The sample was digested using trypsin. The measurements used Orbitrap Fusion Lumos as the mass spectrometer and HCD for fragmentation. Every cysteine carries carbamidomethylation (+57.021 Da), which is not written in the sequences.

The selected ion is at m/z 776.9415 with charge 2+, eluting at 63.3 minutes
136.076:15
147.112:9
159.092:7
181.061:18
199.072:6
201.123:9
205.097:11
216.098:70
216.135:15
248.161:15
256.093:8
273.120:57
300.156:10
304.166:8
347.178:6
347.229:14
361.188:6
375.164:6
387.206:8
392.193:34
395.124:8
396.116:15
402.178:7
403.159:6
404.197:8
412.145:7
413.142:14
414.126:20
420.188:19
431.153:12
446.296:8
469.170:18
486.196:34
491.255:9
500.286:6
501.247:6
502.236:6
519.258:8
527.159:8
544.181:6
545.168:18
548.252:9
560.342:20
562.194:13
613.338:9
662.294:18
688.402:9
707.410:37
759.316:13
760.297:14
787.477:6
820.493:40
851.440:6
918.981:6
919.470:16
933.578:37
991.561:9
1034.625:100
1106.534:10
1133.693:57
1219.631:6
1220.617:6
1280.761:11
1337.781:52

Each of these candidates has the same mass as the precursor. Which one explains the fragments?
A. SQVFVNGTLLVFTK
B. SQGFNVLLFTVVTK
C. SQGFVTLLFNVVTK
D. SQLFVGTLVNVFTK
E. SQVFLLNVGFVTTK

Chosen: C (SQGFVTLLFNVVTK). Looking at matched b and y ions, we get 4 for A, 10 for B, 16 for C, 6 for D and 5 for E.

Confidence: secure
Fragment matches: y1 = 147.112; b2-NH3 = 199.072; internal VT = 201.123; internal GF = 205.097; b2 = 216.098; y2 = 248.161; b3-NH3 = 256.093; b3 = 273.120; internal GFV = 304.166; y3 = 347.229; internal FNV = 361.188; a4 = 392.193; b4-H2O = 402.178; b4-NH3 = 403.159; b4 = 420.188; y4 = 446.296; b5-H2O = 501.247; b5 = 519.258; y5 = 560.342; y6 = 707.410; y7 = 820.493; y8 = 933.578; y9 = 1034.625; y10 = 1133.693; y11 = 1280.761; y12 = 1337.781